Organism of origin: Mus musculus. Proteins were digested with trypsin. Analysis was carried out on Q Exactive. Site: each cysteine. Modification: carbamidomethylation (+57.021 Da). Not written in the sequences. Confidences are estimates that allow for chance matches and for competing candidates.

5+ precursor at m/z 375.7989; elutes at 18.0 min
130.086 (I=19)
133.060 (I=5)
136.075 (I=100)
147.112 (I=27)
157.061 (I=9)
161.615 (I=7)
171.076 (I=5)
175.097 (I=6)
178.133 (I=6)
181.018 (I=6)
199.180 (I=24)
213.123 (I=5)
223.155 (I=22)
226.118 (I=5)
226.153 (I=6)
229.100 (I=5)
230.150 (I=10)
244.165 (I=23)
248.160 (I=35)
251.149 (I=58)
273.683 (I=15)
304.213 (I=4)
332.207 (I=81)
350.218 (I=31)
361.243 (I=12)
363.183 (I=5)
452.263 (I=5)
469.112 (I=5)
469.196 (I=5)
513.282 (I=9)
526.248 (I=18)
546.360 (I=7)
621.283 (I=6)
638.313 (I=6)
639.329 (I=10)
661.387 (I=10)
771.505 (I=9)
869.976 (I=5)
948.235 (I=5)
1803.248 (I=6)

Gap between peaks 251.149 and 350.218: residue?
The separation is 99.069, consistent with valine (V) at residue mass 99.068.

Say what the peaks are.
ion	m/z
y1	147.112
y2	248.160
y3	361.243
y5	546.360
y5++	273.683
y6	661.387
y8++	452.263
b2	251.149
b3	350.218
b4	513.282
y1-NH3	130.086
y2-H2O	230.150
b3-H2O	332.207
a2	223.155
immonium Y	136.075

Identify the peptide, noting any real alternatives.
HLVYESDQNKDGKLTK
Estimated confidence: near certain, 99%